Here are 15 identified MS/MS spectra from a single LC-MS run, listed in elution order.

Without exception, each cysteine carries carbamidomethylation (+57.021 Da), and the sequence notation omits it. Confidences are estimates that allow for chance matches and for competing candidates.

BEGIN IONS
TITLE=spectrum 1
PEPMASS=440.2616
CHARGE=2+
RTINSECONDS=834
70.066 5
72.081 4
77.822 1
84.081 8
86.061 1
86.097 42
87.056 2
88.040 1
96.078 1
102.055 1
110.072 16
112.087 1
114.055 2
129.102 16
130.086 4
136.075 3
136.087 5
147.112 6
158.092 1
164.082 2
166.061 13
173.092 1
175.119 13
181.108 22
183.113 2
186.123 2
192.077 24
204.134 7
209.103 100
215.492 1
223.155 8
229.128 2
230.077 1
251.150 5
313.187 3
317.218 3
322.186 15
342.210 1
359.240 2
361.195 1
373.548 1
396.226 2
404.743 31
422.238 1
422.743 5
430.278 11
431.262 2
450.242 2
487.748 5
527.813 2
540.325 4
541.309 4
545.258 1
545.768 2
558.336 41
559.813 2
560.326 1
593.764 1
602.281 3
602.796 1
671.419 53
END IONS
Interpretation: AHIQALAR
Assignment confidence: almost certain
Formula: C38H66N14O10
Marked peaks:
209.103: b2
671.419: y6
86.097: immonium L/I
558.336: y5
404.743: y7++
181.108: a2
110.072: immonium H
322.186: b3
175.119: y1
430.278: y4
223.155: int HI-CO
251.150: int HI
541.309: y5-NH3
313.187: int IQA
359.240: y3
396.226: y7-NH3++
229.128: y2-NH3
450.242: b4
342.210: y3-NH3
158.092: y1-NH3
112.087: immonium R-NH3

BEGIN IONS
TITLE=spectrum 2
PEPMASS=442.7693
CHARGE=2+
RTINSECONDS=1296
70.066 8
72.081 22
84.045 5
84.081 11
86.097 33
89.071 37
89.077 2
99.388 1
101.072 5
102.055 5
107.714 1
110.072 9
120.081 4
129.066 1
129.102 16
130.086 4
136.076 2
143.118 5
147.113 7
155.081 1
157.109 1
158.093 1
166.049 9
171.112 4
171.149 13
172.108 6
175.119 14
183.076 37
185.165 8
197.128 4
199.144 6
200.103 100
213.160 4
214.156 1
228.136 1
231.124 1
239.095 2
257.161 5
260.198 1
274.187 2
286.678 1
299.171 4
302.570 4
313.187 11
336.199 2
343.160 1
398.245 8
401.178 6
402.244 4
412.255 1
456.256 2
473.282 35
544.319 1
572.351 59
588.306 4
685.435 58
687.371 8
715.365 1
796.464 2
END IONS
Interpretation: AQIVAQVR
Assignment confidence: almost certain
Formula: C38H69N13O11
Marked peaks:
200.103: b2
572.351: y5
685.435: y6
183.076: b2-NH3
473.282: y4
86.097: immonium L/I
72.081: immonium V
175.119: y1
313.187: b3
185.165: int IV-CO
172.108: a2
84.045: immonium Q-NH3
101.072: immonium Q
143.118: int VA-CO
257.161: y2-NH3
213.160: int IV
402.244: y3
171.112: int VA
299.171: int VAQ
274.187: y2
796.464: y7-NH3
456.256: y4-NH3
286.678: y5++
158.093: y1-NH3
228.136: int QV
412.255: b4
157.109: y1-H2O

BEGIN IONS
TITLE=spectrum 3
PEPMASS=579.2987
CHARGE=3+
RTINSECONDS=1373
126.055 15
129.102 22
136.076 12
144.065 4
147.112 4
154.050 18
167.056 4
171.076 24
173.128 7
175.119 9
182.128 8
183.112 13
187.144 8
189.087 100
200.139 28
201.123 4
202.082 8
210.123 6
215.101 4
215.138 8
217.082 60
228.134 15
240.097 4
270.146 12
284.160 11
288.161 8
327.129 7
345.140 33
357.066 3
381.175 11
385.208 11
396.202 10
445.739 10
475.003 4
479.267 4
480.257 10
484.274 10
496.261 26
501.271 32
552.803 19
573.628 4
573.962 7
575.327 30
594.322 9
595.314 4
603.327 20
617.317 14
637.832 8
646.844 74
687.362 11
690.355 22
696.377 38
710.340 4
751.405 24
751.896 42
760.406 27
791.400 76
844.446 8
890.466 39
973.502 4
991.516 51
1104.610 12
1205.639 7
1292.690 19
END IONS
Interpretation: SEQVSTLTVTDNRTGK
Assignment confidence: almost certain
Formula: C70H122N22O29
Marked peaks:
189.087: a2
791.400: y7
646.844: y12++
217.082: b2
991.516: y9
751.896: y14-NH3++
890.466: y8
696.377: y13++
345.140: b3
575.327: y5
200.139: int QV-CO
760.406: y14++
496.261: y9++
751.405: y14-H2O++
129.102: y1-H2O
690.355: y6
603.327: y11++
552.803: y10++
1292.690: y12
228.134: int QV
183.112: int TV-H2O
1104.610: y10
445.739: y8++
396.202: y7++
594.322: y11-H2O++
215.138: int TL
187.144: int TL-CO
637.832: y12-H2O++
173.128: int TV-CO
327.129: b3-H2O
1205.639: y11
573.962: prec-NH3+++ isotope
147.112: y1
201.123: int TV
573.628: prec-NH3+++
973.502: y9-H2O

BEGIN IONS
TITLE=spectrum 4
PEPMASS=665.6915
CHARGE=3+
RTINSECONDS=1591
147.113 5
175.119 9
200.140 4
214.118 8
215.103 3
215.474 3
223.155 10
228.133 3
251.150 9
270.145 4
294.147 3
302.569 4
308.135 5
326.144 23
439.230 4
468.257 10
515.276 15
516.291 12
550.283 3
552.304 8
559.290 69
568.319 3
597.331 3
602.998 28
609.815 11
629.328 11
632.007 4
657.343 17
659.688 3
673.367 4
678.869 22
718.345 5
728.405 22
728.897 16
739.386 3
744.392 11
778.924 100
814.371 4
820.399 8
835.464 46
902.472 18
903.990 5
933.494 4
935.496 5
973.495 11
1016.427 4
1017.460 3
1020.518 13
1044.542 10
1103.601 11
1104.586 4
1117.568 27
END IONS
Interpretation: TSHITVVVESREPVSAAGR
Assignment confidence: highly likely
Formula: C84H143N27O29
Marked peaks:
778.924: y15++
835.464: y16++
602.998: y17+++
326.144: b3
728.405: y14++
678.869: y13++
902.472: b18-NH3++
515.276: y10++
629.328: y12++
223.155: int HI-CO
251.150: int HI
175.119: y1
308.135: b3-H2O
903.990: y17++
632.007: y18+++
439.230: b4
659.688: prec-H2O+++

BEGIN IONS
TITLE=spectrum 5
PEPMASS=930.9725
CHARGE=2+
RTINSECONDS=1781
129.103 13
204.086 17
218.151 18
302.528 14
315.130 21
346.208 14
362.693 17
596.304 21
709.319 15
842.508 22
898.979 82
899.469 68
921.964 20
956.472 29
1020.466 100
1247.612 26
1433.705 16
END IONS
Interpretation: EANLSVVKPVDTM(ox)DGAAK
Assignment confidence: highly likely
Formula: C78H133N21O29S
Marked peaks:
1020.466: y10
956.472: y10-CH4SO
1247.612: y12
315.130: b3
596.304: b6-H2O
921.964: prec-H2O++
218.151: y2
709.319: y7
346.208: y4
129.103: y1-H2O

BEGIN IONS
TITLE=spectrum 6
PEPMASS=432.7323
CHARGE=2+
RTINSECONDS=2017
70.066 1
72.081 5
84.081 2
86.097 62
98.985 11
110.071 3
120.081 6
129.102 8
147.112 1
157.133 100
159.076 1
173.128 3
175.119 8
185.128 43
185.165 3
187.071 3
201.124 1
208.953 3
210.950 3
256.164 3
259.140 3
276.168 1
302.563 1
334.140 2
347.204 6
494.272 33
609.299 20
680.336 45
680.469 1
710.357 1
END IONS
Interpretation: ALADFATR
Assignment confidence: almost certain
Formula: C38H61N11O12
Marked peaks:
157.133: a2
86.097: immonium L/I
680.336: y6
185.128: b2
494.272: y4
609.299: y5
175.119: y1
120.081: immonium F
347.204: y3
259.140: y2-NH3
256.164: b3
187.071: int AD
334.140: int ADF
276.168: y2
159.076: int AD-CO

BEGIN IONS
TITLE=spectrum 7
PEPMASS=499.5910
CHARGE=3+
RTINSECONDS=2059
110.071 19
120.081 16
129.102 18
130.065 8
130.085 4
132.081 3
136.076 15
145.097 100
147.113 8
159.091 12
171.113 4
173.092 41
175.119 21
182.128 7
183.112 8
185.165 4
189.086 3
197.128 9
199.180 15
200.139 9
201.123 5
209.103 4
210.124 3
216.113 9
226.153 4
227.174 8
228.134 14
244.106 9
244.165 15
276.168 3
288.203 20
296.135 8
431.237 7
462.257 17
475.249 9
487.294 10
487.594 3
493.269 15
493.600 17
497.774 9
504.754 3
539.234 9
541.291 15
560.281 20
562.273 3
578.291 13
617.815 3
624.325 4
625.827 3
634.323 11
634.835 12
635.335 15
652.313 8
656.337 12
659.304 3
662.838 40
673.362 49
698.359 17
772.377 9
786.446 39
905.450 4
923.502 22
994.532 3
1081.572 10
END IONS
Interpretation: TAGWSAHILEQQR
Assignment confidence: almost certain
Formula: C65H101N21O20
Marked peaks:
145.097: a2
673.362: y5
173.092: b2
662.838: y11++
786.446: y6
923.502: y7
175.119: y1
560.281: y4
110.071: immonium H
462.257: y7++
698.359: y12++
541.291: y9++
199.180: int IL-CO
656.337: y5-NH3
159.091: immonium W
634.323: y10++
1081.572: y9
216.113: int GW-CO
244.106: int GW
497.774: y8++
296.135: int SAH
227.174: int IL
431.237: y3
209.103: int AH
994.532: y8

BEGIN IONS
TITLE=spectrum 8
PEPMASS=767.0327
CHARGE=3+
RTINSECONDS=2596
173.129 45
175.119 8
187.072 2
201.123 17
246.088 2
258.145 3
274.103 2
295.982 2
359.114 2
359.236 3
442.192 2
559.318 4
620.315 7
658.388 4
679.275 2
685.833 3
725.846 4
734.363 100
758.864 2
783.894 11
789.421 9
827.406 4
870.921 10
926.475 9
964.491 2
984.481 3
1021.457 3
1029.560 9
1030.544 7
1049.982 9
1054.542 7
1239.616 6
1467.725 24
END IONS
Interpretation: SLGDGESSVPMGQQHMVAEALR
Assignment confidence: almost certain
Formula: C94H155N29O34S2
Marked peaks:
734.363: y13++
173.129: a2
1467.725: y13
201.123: b2
783.894: y14++
870.921: y16++
789.421: y7
1049.982: y20++
926.475: y8
175.119: y1
1054.542: y9
620.315: y11++
1239.616: y11
725.846: y13-NH3++
827.406: y15++
658.388: y6
559.318: y5
685.833: y12++
359.236: y3
1021.457: y19++
258.145: b3
187.072: int GE
274.103: int GES

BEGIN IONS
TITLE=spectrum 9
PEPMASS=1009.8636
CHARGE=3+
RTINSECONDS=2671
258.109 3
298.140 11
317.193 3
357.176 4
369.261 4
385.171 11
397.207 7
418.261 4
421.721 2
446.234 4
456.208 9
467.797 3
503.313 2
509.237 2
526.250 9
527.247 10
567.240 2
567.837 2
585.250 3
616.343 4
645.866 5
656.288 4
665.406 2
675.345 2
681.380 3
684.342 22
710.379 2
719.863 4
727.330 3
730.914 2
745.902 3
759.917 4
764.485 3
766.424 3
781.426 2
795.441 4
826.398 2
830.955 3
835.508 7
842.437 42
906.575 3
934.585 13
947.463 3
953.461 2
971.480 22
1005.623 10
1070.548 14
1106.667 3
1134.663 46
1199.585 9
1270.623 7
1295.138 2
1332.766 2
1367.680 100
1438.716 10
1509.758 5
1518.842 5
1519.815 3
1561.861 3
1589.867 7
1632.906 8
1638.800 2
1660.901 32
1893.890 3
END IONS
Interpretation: VLRPAQVAVAEPTGEAAPAEVEPEAVEAAR
Assignment confidence: almost certain
Formula: C131H215N37O45
Marked peaks:
1367.680: y13
1134.663: b11
842.437: y8
1660.901: b17
971.480: y9
684.342: y13++
1070.548: y10
934.585: b9
385.171: int EPTG
298.140: int AEP
1005.623: b10
527.247: int PTGEAA
1438.716: y14
526.250: int PAEVE
456.208: int PTGEA
1199.585: y11
1632.906: a17
1270.623: y12
397.207: int VAEP
835.508: b8
1589.867: b16
1509.758: y15
1518.842: b15
795.441: b16++
759.917: b15++
719.863: y14++
446.234: y4
616.343: y6
418.261: b8++
369.261: b3
764.485: b7
467.797: b9++
947.463: y19++
317.193: y3
1106.667: a11
830.955: b17++
1561.861: a16
258.109: int GEA
421.721: y8++
665.406: b6
1332.766: b13
567.837: b11++
503.313: b10++
1638.800: y16
675.345: y13-H2O++
953.461: y9-H2O

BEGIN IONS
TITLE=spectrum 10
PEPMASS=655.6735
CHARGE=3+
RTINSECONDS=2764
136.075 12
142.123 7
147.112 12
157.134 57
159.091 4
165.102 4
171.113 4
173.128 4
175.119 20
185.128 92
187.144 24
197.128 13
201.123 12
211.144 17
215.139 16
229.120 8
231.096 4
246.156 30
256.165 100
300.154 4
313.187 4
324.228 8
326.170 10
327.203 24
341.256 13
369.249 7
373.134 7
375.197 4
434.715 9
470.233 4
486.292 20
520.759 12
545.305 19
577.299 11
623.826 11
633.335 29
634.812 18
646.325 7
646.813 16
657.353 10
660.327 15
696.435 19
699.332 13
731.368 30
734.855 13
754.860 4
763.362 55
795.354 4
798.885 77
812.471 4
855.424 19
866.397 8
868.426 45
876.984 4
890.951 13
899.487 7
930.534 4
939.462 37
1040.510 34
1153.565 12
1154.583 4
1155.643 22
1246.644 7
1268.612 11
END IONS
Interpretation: LAALAGAEDLTAHADAVEAR
Assignment confidence: almost certain
Formula: C83H137N25O30
Marked peaks:
256.165: b3
185.128: b2
798.885: y16++
157.134: a2
763.362: y15++
868.426: y8
939.462: y9
1040.510: y10
246.156: y2
731.368: y7
187.144: int LT-CO
327.203: int AALA
175.119: y1
545.305: y5
855.424: y17++
634.812: y12++
215.139: int LT
660.327: y6
699.332: y13++
341.256: a4
734.855: y14++
890.951: y18++
197.128: int LT-H2O
520.759: y10++
1268.612: y12
577.299: y11++
434.715: y8++
229.120: y4-NH3++
373.134: int GAED
369.249: b4
375.197: y3
313.187: int ALAG
754.860: y15-NH3++
171.113: int AV
300.154: int AVE
470.233: y9++

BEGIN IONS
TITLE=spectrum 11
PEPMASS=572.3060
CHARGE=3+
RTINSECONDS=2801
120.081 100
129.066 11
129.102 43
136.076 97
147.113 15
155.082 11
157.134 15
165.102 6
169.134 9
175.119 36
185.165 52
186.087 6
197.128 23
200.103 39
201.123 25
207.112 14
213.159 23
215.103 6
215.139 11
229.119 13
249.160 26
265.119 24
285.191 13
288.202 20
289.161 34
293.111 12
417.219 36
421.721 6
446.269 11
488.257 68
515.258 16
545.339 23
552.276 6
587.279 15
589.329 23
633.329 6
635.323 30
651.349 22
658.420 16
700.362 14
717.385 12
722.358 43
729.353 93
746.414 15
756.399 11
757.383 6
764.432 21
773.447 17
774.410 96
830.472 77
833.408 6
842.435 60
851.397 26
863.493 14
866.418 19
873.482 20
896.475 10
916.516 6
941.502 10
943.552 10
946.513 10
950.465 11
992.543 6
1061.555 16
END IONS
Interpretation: GRSDVVDLVGQTAELR
Assignment confidence: almost certain
Formula: C71H123N23O26
Marked peaks:
774.410: y7
729.353: b7
842.435: b8
175.119: y1
589.329: y5
873.482: y8
288.202: y2
515.258: b5
700.362: y6-NH3
717.385: y6
756.399: y7-H2O
941.502: b9
421.721: b8++
757.383: y7-NH3

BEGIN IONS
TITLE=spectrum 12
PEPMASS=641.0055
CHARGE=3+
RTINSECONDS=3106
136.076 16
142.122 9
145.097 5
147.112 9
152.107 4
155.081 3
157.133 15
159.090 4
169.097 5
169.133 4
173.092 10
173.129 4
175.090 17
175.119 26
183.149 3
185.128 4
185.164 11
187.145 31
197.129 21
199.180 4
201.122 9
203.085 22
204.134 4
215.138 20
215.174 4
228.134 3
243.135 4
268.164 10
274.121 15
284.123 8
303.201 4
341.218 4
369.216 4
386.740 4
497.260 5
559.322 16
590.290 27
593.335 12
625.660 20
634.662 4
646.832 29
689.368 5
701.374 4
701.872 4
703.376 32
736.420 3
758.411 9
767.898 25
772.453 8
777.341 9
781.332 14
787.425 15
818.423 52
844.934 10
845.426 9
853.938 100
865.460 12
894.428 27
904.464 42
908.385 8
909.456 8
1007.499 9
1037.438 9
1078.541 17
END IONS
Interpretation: LTATEILGEERDAIYAR
Assignment confidence: almost certain
Formula: C83H137N23O29
Marked peaks:
853.938: y15++
818.423: y14++
904.464: y16++
703.376: y12++
187.145: a2
646.832: y11++
590.290: y10++
175.119: y1
767.898: y13++
197.129: b2-H2O
215.138: b2
136.076: immonium Y
157.133: int AI-CO
593.335: y5
173.092: int TA
268.164: b3-H2O
844.934: y15-H2O++
845.426: y15-NH3++
497.260: y8++
145.097: int TA-CO
369.216: b4-H2O
185.128: int AI
243.135: int EI
155.081: int TA-H2O

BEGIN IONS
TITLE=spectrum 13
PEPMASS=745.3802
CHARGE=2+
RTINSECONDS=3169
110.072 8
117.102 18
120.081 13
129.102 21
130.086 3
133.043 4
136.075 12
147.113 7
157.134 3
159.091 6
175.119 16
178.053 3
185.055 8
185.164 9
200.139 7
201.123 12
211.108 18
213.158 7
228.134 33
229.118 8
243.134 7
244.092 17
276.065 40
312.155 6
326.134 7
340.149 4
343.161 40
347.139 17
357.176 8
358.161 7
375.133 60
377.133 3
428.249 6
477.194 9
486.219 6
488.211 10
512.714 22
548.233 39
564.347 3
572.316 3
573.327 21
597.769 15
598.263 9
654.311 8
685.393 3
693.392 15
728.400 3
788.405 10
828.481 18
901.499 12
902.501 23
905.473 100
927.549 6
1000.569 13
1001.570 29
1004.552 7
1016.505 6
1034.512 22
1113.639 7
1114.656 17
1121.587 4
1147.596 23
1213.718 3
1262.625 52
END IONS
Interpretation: VQDLEPDELLYR
Assignment confidence: almost certain
Formula: C66H104N16O23
Marked peaks:
905.473: y7
1262.625: y10
343.161: b3
228.134: b2
1147.596: y9
1034.512: y8
211.108: b2-NH3
175.119: y1
693.392: y5
136.075: immonium Y
357.176: int QDL
358.161: int DLE
326.134: b3-NH3
200.139: a2
486.219: int QDLE
1016.505: y8-H2O
340.149: int DLE-H2O
564.347: y4

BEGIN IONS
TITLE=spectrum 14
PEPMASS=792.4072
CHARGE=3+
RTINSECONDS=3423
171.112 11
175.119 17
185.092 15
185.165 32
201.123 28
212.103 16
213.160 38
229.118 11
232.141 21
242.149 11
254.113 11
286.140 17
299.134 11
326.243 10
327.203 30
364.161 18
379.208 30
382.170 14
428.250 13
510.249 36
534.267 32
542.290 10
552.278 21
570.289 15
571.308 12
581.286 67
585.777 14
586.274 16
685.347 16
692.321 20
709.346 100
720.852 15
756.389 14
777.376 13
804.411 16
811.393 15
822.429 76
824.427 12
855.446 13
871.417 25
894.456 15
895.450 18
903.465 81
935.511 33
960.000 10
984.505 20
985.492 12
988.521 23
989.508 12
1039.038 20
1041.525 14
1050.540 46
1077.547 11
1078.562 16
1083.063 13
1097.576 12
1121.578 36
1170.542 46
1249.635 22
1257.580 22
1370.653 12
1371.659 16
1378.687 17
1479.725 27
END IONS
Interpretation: GGPSTGLPTKTEQADLLQAMFGR
Assignment confidence: almost certain
Formula: C102H167N29O34S
Marked peaks:
709.346: y6
903.465: y16++
822.429: y7
581.286: y5
1050.540: y9
1121.578: y10
510.249: y4
935.511: y8
379.208: y3
327.203: int PTK
201.123: int DL-CO
1479.725: y13
988.521: y18++
1249.635: y11
552.278: b7-H2O
232.141: y2
692.321: y6-NH3
1039.038: y19++
286.140: int PST
1378.687: y12
175.119: y1
685.347: int PTKTEQ
804.411: y14++
212.103: b3
185.092: int PS
570.289: b7
720.852: b15++
894.456: y16-H2O++
382.170: b5-H2O
428.250: int PTKT
299.134: b4
242.149: int LQ
229.118: int DL
171.112: int GL
542.290: a7
960.000: y17++

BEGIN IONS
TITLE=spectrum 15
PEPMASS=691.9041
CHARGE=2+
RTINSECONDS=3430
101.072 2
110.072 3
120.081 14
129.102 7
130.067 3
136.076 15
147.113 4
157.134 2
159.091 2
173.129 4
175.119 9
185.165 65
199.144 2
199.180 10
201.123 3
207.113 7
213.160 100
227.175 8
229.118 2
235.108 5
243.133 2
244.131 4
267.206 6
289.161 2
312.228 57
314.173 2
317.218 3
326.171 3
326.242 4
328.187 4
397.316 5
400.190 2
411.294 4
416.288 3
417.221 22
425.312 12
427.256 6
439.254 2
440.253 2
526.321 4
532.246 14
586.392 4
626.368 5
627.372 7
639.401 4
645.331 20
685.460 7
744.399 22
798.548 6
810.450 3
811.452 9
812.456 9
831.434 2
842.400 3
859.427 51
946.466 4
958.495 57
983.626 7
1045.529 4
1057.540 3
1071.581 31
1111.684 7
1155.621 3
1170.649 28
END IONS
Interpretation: DGVGAGQIVAVVGLK
Assignment confidence: highly likely
Formula: C61H107N17O19
Marked peaks:
685.460: y7
129.102: y1-H2O
1111.684: y12
983.626: y10
798.548: y8
147.113: y1
586.392: y6
244.131: a3
317.218: y3
416.288: y4
101.072: immonium Q

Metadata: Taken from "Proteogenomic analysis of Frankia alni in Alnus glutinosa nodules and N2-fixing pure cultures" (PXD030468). The sample comes from Frankia alni. Protein digestion was performed with trypsin. The instrument in this experiment was Q Exactive HF.